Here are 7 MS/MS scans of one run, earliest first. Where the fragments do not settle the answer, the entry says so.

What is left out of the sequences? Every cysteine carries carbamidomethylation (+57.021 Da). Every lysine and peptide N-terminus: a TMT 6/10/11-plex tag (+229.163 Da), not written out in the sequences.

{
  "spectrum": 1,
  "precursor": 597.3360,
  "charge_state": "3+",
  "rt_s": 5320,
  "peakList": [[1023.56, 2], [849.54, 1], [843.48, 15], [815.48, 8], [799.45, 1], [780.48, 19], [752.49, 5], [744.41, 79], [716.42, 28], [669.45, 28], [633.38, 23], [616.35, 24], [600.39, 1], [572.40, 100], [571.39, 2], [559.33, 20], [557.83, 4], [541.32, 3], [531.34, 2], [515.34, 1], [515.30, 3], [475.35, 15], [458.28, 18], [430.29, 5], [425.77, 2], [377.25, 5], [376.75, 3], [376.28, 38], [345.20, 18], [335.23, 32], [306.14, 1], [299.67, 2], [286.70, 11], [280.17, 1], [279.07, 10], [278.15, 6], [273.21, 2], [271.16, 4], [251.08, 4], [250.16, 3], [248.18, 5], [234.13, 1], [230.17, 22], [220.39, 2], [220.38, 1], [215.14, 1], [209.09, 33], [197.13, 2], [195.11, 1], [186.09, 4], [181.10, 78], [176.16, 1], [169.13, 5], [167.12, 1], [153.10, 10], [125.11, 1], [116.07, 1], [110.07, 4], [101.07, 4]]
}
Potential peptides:
- DLTGQVPT(+79.97)PPVK, probability 99%
Share of listed intensity explained: 70% | Protein's organism: Mus musculus | Neutral mass: 1788.986 Da | Order not fixed by the main ion series: P7-T8
Labelled peaks:
101.07: immonium Q
167.12: int(PP-CO)
169.13: int(VP-CO)
186.09: int(GQ)
195.11: int(PP)
197.13: int(VP)
215.14: int(LT)
230.17: intact tag
251.08: int(PT(+79.97)-CO)
279.07: int(PT(+79.97))
286.70: y3++
335.23: y4++
345.20: b1
376.28: y1
376.75: y5-H3PO4++
430.29: a2
458.28: b2
475.35: y2
531.34: a3
541.32: b3-H2O
559.33: b3
572.40: y3
616.35: b4
669.45: y4
716.42: a5
744.41: b5
752.49: y5-H3PO4
815.48: a6
843.48: b6
849.54: y6-H3PO4
1023.56: b8-H3PO4

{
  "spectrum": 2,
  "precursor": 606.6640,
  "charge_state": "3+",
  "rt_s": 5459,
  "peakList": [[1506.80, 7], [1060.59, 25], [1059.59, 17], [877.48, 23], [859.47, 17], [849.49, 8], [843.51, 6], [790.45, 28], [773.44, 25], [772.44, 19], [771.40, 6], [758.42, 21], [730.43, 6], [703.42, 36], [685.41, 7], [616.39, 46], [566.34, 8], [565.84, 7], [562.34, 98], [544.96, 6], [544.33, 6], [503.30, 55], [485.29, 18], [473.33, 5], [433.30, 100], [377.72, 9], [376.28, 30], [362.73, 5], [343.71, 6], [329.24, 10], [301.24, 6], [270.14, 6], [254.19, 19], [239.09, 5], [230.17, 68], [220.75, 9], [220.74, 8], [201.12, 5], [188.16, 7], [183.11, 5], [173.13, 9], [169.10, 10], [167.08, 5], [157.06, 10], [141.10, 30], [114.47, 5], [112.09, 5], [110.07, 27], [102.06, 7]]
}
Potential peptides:
- VSSLSSSLS(+79.97)VEGK, probability 99%
Share of listed intensity explained: 69% | Protein's organism: Mus musculus | Neutral mass: 1816.970 Da | Order not fixed by the main ion series: L8-V10
Labelled peaks:
102.06: immonium E
173.13: int(SL-CO)
183.11: int(SL-H2O)
201.12: int(SL)
230.17: intact tag
301.24: a1
329.24: b1
376.28: y1
433.30: y2
485.29: b3-H2O
503.30: b3
544.33: y3-H2O
562.34: y3
616.39: b4
685.41: b5-H2O
703.42: b5
730.43: y5-H3PO4
772.44: b6-H2O
790.45: b6
843.51: y6-H3PO4
849.49: a7
859.47: b7-H2O
877.48: b7
1059.59: b9-H3PO4

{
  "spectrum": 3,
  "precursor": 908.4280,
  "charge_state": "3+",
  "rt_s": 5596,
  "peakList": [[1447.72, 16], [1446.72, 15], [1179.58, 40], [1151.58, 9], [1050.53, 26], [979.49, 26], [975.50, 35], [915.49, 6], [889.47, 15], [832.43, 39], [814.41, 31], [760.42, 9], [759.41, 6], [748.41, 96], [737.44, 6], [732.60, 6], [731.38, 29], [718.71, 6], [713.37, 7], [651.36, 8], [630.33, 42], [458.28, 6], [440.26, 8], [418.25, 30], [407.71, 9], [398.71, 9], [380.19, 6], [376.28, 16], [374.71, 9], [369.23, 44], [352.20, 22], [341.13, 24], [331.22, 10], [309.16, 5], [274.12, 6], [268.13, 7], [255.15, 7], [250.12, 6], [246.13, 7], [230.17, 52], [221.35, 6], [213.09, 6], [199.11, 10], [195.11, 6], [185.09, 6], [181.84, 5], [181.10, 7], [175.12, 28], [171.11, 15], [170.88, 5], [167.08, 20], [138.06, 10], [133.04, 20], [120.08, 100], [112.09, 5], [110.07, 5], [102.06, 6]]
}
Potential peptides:
- TSPDTTFAEPTCLSAS(+79.97)PPNAPPR, probability 85%
- TSPDTTFAEPTCLS(+79.97)ASPPNAPPR, probability 15%
Positional isomers that this scan does not fully resolve.
Share of listed intensity explained: 84% | Protein's organism: Mus musculus | Neutral mass: 2722.262 Da | Order not fixed by the main ion series: P3-D4, P10-S16, P18-N19
Labelled peaks for the leading candidate:
102.06: immonium E
112.09: immonium R-NH3
120.08: immonium F
133.04: immonium C(cam)
167.08: int(SP-H2O)
171.11: int(PT-CO)
175.12: y1
181.10: int(PT-H2O)
185.09: int(SP)
195.11: int(PP)
199.11: int(PT)
213.09: int(PD)
230.17: intact tag
246.13: int(CL-CO)
255.15: y2-NH3
274.12: int(CL)
309.16: int(PPN)
331.22: b1
352.20: y3-NH3
369.23: y3
374.71: y7++
380.19: int(PPNA)
418.25: b2
440.26: y4
630.33: b4
651.36: y6
713.37: b5-H2O
731.38: b5
748.41: y7
814.41: b6-H2O
832.43: b6
975.50: y10-H3PO4
979.49: b7
1050.53: b8
1151.58: a9
1179.58: b9
1446.72: y14-H3PO4
1447.72: y14-H3PO4 isotope

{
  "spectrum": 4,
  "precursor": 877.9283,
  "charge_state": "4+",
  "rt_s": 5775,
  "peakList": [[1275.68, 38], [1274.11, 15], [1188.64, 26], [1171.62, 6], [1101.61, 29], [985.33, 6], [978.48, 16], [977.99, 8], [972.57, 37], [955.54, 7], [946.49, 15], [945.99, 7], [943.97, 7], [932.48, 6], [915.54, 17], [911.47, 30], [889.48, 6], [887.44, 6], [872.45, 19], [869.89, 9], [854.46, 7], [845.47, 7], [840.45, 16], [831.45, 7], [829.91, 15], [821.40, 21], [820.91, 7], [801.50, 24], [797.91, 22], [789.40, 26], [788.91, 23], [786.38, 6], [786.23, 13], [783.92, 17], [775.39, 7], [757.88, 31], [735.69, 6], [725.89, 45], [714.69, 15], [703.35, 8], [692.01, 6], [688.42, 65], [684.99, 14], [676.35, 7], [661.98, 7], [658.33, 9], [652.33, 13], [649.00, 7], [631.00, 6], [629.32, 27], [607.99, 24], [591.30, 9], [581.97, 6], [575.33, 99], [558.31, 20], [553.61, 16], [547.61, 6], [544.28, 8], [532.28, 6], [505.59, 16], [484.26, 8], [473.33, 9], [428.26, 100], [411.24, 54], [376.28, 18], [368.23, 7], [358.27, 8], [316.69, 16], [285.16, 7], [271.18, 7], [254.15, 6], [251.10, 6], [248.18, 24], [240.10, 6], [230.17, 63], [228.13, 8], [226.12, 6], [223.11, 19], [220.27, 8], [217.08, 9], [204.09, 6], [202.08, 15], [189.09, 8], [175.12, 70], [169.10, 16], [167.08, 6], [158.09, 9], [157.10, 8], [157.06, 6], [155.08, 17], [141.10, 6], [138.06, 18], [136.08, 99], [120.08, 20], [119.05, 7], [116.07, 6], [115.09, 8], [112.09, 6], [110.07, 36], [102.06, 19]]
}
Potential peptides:
- M(+15.99)VRQPSRES(+79.97)TDGSINSYSSEGNLIFPGVR, probability 40%
- M(+15.99)VRQPS(+79.97)RESTDGSINSYSSEGNLIFPGVR, probability 30%
- M(+15.99)VRQPSREST(+79.97)DGSINSYSSEGNLIFPGVR, probability 25%
Positional isomers that this scan does not fully resolve.
Protein's organism: Mus musculus | Neutral mass: 3507.684 Da
Labelled peaks for the leading candidate:
102.06: immonium E
112.09: immonium R-NH3
120.08: immonium F
136.08: immonium Y
155.08: int(PG)
157.10: int(GV)
158.09: y1-NH3
175.12: y1
189.09: int(TD-CO)
202.08: int(NS)
217.08: int(TD)
223.11: int(SY-CO)
226.12: int(QP)
228.13: int(IN)
230.17: intact tag
251.10: int(SY)
254.15: int(PGV)
285.16: int(GNL)
316.69: b3++
411.24: y4-NH3
428.26: y4
558.31: y5-NH3
575.33: y5
661.98: b15+++
688.42: y6
757.88: b11-H3PO4++
801.50: y7
829.91: b13-H3PO4++
840.45: b5-NH3
869.89: b13-H2O++
915.54: y8
955.54: y9-NH3
972.57: y9
1101.61: y10
1171.62: y11-NH3
1188.64: y11
1275.68: y12

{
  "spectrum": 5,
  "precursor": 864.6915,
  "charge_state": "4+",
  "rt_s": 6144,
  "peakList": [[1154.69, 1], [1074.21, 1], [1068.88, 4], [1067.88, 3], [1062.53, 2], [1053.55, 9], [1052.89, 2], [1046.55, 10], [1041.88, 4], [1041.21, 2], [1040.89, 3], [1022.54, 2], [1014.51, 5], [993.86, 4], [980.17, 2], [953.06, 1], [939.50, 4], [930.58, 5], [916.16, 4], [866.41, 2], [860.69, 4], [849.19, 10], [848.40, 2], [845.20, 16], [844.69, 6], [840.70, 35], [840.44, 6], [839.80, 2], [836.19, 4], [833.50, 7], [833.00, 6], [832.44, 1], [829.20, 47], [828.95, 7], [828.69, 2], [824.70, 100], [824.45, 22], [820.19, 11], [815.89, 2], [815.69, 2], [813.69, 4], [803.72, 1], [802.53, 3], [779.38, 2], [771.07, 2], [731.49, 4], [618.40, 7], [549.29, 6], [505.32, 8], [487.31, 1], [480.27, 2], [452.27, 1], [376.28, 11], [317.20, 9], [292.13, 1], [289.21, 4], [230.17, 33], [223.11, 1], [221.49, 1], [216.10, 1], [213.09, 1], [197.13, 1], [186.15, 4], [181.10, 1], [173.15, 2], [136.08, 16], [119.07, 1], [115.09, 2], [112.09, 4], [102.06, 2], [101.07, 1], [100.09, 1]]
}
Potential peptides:
- SYS(+79.97)TESYGASQTRPVSARPTM(+15.99)AALLEK, probability 65%
- SYST(+79.97)ESYGASQTRPVSARPTM(+15.99)AALLEK, probability 5%
- SYSTESY(+79.97)GASQTRPVSARPTM(+15.99)AALLEK, probability 5%
Positional isomers that this scan does not fully resolve.
Neutral mass: 3454.737 Da
Labelled peaks for the leading candidate:
101.07: immonium Q
102.06: immonium E
112.09: immonium R-NH3
136.08: immonium Y
230.17: intact tag
289.21: a1
317.20: b1
376.28: y1
452.27: a2
480.27: b2
487.31: y2-H2O
505.32: y2
549.29: b3-H3PO4
618.40: y3
731.49: y4
779.38: b5-H3PO4
802.53: y5
866.41: b6-H3PO4

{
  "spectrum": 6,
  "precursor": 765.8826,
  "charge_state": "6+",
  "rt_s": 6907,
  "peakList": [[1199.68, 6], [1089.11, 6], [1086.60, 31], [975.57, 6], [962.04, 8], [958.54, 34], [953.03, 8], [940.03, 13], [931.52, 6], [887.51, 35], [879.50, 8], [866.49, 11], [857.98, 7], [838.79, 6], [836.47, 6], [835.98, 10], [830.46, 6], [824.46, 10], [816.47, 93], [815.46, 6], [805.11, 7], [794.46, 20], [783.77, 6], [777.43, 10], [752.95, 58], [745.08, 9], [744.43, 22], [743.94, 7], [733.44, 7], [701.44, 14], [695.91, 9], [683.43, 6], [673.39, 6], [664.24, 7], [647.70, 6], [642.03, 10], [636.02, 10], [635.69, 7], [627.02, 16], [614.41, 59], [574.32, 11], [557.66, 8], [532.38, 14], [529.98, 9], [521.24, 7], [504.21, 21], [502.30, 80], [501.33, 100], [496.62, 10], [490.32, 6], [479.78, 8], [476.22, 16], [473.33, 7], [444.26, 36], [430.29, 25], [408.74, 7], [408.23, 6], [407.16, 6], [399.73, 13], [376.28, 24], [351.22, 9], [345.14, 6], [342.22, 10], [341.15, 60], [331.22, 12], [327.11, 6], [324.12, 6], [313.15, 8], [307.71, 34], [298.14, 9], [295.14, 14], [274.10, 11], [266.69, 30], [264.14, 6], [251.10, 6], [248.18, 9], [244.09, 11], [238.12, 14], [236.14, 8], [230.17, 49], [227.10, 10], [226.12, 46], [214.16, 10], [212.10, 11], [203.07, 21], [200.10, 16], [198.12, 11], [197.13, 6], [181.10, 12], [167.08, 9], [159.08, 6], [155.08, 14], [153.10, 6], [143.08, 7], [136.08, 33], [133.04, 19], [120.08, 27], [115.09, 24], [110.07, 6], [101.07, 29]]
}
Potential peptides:
- TVAISDAAQLPQDYCTT(+79.97)PGGTLFSTT(+79.97)PGGTRIIYDRK, probability 40%
- TVAISDAAQLPQDY(+79.97)CTTPGGTLFSTT(+79.97)PGGTRIIYDRK, probability 15%
- TVAISDAAQLPQDYCTTPGGT(+79.97)LFSTT(+79.97)PGGTRIIYDRK, probability 10%
- TVAISDAAQLPQDYCT(+79.97)TPGGTLFSTT(+79.97)PGGTRIIYDRK, probability 10%
Positional isomers that this scan does not fully resolve.
Neutral mass: 4589.252 Da
Labelled peaks for the leading candidate:
101.07: immonium Q
115.09: int(AA-CO)
120.08: immonium F
133.04: immonium C(cam)
136.08: immonium Y
143.08: int(AA)
155.08: int(PG)
159.08: int(GT)
198.12: int(PQ-CO)
200.10: int(AQ)
203.07: int(SD)
212.10: int(PGG)
226.12: int(PQ)
230.17: intact tag
244.09: int(QD)
266.69: y2++
274.10: int(SDA)
313.15: int(PGGT)
331.22: b1
341.15: int(PQD)
345.14: int(SDAA)
376.28: y1
407.16: int(QDY)
430.29: b2
473.33: a3
501.33: b3
502.30: y11+++
504.21: int(PQDY)
532.38: y2
614.41: b4
664.24: int(PQDYC)
683.43: b5-H2O
695.91: y10-NH3++
701.44: b5
743.94: y11-H2O++
744.43: y11-NH3++
752.95: y11++
794.46: y12-H3PO4++
816.47: b6
887.51: b7
958.54: b8
962.04: y15-H3PO4++
1086.60: b9
1199.68: b10

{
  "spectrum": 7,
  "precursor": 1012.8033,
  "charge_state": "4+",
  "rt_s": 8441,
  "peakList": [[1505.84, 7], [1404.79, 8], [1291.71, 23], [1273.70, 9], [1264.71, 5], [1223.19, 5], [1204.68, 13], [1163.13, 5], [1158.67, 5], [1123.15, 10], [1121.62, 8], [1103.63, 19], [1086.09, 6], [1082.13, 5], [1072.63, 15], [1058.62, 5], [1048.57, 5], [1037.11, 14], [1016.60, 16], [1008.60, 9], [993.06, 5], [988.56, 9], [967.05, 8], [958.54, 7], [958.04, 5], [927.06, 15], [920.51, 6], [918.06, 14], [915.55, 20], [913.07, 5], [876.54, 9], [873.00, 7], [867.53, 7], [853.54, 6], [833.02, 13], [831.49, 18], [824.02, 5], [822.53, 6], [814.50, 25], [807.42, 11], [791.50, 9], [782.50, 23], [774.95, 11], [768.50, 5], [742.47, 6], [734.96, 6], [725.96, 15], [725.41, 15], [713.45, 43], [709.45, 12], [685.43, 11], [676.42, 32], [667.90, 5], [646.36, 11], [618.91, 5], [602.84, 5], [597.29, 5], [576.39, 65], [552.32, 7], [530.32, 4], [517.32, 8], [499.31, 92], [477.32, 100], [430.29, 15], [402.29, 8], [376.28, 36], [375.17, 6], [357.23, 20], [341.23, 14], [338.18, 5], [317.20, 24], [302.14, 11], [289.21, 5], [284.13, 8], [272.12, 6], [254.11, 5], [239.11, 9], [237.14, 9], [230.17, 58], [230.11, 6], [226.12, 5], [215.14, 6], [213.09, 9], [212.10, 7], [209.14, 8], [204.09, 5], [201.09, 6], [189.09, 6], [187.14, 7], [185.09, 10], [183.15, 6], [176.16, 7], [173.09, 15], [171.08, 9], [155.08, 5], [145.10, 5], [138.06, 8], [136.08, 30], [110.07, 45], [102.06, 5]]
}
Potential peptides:
- SLS(+79.97)PIIGKDVLTSTYGATAETLSTSTTTHVTK, probability 99%
Share of listed intensity explained: 85% | Protein's organism: Mus musculus | Neutral mass: 4047.184 Da | Order not fixed by the main ion series: P4-I5, G7-K8, T12-G16, T18-E20
Labelled peaks:
102.06: immonium E
110.07: immonium H
136.08: immonium Y
145.10: int(AT-CO)
155.08: int(AT-H2O)
171.08: int(TS-H2O)
173.09: int(AT)
187.14: int(LT-CO)
189.09: int(TS)
201.09: int(AE)
209.14: int(HV-CO)
212.10: int(GAT-H2O)
215.14: int(LT)
230.11: int(GAT)
230.17: intact tag
237.14: int(HV)
239.11: int(TH)
284.13: int(TAE-H2O)
289.21: a1
302.14: int(TAE)
317.20: b1
338.18: int(THV)
357.23: y4++
376.28: y1
402.29: a2
430.29: b2
477.32: y2
499.31: b3-H3PO4
530.32: int(GKD)
552.32: y8++
576.39: y3
597.29: b3
602.84: y9++
618.91: b8-H3PO4++
646.36: y10++
667.90: b8++
676.42: b9-H3PO4++
709.45: b5-H3PO4
713.45: y4
725.41: b9++
725.96: b10-H3PO4++
774.95: b10++
782.50: b11-H3PO4++
807.42: b5
814.50: y5
822.53: b6-H3PO4
831.49: b11++
833.02: b12-H3PO4++
853.54: int(PIIGKD)
873.00: b12-H2O++
876.54: b13-H3PO4++
915.55: y6
920.51: b6
927.06: b14-H3PO4++
967.05: b14-H2O++
1008.60: b15-H3PO4++
1016.60: y7
1037.11: b16-H3PO4++
1048.57: b15-H2O++
1072.63: b17-H3PO4++
1086.09: b16++
1103.63: y8
1121.62: b17++
1123.15: b18-H3PO4++
1158.67: b19-H3PO4++
1163.13: b18-H2O++
1204.68: y9
1223.19: b20-H3PO4++
1273.70: y10-H2O
1291.71: y10
1404.79: y11
1505.84: y12

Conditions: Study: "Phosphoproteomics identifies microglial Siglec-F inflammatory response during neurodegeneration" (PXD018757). Taxon: Mus musculus. Recorded for this sample: method: TMT labelled, phosphopeptide enrichment, LC-MS/MS. Enzyme: trypsin. Fragmentation = HCD.